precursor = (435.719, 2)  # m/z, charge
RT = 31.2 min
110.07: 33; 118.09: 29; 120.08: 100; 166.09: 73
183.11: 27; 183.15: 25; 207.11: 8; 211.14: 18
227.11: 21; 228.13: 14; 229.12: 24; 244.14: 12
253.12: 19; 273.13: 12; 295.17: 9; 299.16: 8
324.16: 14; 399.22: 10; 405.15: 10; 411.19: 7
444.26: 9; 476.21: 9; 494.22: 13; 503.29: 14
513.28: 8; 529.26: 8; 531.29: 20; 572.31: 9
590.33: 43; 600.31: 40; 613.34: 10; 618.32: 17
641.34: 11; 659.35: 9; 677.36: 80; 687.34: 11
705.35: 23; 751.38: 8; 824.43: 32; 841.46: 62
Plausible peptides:
1) SRISSSSF (prob. 0.99)
Theoretical neutral mass: 869.4243 Da; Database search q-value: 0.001; Protein's organism: Homo sapiens
Peak annotations:
166.09,y1
253.12,y2
244.14,b2
444.26,b4
531.29,b5
618.32,b6
705.35,b7
227.11,b2-NH3
513.28,b5-H2O
600.31,b6-H2O
687.34,b7-H2O
503.29,a5
590.33,a6
677.36,a7
120.08,F immonium

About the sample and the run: Sampled organism(s): Homo sapiens. The sample: material: lung tumor tissue; clinical group: non-small cell lung carcinoma; extract: MHC class I immunoprecipitation (W6/32), eluted peptides. Which protease was used? None; the peptides were measured undigested. Tandem mass spectra were obtained on orbitrap.